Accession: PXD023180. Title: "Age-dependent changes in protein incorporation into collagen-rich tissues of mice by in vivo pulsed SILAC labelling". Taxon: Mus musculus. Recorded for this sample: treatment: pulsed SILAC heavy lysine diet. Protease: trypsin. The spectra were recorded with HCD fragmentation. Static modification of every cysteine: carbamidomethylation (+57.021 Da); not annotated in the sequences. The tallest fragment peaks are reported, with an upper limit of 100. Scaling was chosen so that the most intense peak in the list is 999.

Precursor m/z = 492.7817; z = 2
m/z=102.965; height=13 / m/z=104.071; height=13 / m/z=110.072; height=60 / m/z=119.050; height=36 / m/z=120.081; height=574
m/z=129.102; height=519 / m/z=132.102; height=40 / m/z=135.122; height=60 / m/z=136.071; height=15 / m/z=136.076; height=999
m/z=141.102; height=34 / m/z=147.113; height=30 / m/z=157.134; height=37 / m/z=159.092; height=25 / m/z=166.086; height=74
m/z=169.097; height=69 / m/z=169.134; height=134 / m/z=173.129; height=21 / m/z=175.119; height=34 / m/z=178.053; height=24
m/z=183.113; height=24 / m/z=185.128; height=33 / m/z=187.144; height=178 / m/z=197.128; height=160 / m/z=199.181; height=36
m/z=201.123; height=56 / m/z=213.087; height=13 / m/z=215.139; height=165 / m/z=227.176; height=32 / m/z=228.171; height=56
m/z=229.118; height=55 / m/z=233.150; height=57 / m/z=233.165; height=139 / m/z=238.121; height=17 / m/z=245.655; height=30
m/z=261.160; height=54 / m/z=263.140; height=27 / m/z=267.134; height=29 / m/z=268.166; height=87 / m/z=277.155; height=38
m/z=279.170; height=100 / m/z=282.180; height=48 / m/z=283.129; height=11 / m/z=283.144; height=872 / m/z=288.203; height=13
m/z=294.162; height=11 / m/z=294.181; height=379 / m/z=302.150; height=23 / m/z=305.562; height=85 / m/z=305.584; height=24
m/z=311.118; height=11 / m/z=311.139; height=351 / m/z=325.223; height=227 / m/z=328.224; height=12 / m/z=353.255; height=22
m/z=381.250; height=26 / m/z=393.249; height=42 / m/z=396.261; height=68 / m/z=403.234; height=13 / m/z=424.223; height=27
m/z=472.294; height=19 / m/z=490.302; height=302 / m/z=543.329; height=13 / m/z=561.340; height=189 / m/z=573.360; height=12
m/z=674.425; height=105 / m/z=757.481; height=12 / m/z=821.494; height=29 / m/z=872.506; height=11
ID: YFIAPVKF
Confidence: 0.99
Modified residues: none; Molecular formula: C52H73N9O10; Theoretical neutral mass: 983.5480 Da; Matched intensity: 73%; Backbone bonds with an ion: 7 of 7; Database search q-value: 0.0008; Source protein: Laminin subunit gamma-1 (Lamc1, P02468); Organism: Mus musculus; Order not shown by the fragments: none
Assignments: 166.086 is y1, 294.181 is y2, 393.249 is y3, 490.302 is y4, 245.655 is y4++, 561.340 is y5, 674.425 is y6, 821.494 is y7, 311.139 is b2, 424.223 is b3, 277.155 is y2-NH3, 472.294 is y4-H2O, 283.144 is a2, 141.102 is AP-CO internal, 157.134 is IA-CO internal, 169.097 is AP internal, 169.134 is PV-CO internal, 185.128 is IA internal, 197.128 is PV internal, 228.171 is VK internal, 233.165 is FI-CO internal, 261.160 is FI internal, 268.166 is APV internal, 282.180 is IAP internal, 325.223 is PVK internal, 381.250 is IAPV internal, 396.261 is APVK internal, 120.081 is imm F, 136.076 is imm Y